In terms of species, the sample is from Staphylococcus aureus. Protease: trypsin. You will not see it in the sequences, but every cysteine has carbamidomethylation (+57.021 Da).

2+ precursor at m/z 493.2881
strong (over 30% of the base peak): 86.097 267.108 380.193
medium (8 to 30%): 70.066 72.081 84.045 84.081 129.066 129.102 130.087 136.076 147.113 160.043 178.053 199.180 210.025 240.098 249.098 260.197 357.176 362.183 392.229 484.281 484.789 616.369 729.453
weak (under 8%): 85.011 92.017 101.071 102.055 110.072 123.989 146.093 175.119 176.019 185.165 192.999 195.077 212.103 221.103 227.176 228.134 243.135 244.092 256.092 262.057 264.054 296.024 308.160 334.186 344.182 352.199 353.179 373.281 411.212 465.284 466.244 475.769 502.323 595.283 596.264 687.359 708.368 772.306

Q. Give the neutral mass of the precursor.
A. Multiplying (m/z − 1.00728) by 2 gives a neutral mass of 984.562 Da.

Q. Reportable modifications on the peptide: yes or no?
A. Modifications to report: none.

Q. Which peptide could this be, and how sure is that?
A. {"QQINEILK": "confident, 99%"}

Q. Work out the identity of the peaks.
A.
84.045 → immonium E-H2O
84.081 → immonium K-NH3
86.097 → immonium L/I
101.071 → a1
102.055 → immonium E
129.102 → y1-H2O
130.087 → y1-NH3
147.113 → y1
240.098 → b2-NH3
260.197 → y2
352.199 → b3-H2O
353.179 → b3-NH3
357.176 → internal INE
373.281 → y3
466.244 → b4-H2O
484.281 → precursor-H2O^2+
502.323 → y4
595.283 → b5-H2O
596.264 → b5-NH3
616.369 → y5
708.368 → b6-H2O
729.453 → y6

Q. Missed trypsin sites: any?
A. Count: 0.